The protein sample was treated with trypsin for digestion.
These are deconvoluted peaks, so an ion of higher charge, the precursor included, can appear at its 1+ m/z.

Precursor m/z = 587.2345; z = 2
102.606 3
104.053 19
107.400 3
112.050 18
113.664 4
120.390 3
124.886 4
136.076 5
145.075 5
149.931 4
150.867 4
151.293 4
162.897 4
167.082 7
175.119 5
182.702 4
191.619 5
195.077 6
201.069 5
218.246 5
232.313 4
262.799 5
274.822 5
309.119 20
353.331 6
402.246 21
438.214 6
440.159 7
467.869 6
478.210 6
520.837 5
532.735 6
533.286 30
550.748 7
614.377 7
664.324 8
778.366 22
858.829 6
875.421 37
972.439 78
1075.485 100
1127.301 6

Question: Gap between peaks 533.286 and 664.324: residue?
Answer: The difference is 131.038, which corresponds to methionine (M), residue mass 131.040.

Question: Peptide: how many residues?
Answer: 10 residues.

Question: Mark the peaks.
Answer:
- 175.119: y1 +R
- 402.246: y4 +GGI
- 533.286: y5 +M
- 664.324: y6 +M
- 778.366: y7 +N
- 875.421: y8 +P
- 438.214: y8++
- 201.069: b2-H3PO4
- 104.053: imm. M

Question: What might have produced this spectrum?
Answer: MS[Phospho]PNMMGGIR
Confidence: high

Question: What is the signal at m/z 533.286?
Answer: m/z: 533.286 | Ion: y5 | Description: the last 5 residues (MGGIR), charge 1+